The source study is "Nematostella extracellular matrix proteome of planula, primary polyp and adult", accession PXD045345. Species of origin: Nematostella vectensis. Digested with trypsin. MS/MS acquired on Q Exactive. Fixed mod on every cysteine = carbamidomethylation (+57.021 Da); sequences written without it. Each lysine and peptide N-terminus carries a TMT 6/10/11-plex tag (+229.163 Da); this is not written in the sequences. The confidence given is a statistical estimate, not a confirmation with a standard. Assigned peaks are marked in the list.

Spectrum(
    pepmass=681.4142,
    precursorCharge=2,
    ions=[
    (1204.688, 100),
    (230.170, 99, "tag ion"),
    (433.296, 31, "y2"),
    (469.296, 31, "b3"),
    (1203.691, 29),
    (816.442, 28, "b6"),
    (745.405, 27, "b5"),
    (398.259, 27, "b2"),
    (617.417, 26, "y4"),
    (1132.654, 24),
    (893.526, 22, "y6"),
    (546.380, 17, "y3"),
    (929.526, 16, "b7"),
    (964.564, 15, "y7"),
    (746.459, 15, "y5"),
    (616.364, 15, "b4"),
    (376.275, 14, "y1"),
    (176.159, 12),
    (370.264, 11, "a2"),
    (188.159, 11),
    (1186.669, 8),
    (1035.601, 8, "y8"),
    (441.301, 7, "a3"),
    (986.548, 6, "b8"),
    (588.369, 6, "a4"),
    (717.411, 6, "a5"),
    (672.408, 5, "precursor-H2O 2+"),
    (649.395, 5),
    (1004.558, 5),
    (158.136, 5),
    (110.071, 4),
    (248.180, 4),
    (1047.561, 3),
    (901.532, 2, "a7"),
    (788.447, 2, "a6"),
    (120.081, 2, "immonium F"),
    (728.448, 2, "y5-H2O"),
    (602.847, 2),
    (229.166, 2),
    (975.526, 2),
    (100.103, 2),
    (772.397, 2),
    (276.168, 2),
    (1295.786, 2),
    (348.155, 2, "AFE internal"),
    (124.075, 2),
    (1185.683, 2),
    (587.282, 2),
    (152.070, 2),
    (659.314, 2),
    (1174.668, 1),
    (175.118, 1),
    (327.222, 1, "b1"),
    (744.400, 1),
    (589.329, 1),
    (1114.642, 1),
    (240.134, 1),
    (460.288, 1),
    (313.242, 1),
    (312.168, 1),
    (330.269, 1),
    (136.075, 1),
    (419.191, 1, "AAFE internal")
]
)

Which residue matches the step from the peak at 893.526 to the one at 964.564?
A gap of 71.038 fits alanine (A), residue mass 71.037.

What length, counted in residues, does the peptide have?
Residues: 9.

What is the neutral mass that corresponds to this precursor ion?
Neutral mass: 1360.814 Da; formula: (m/z − 1.00728) × 2.

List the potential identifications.
PAAFEALGK (prob. 99%)

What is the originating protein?
Uncharacterized protein (NEMVEDRAFT_v1g233881, A7RFJ9), residues 701 to 709.

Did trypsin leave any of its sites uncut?
Zero missed sites.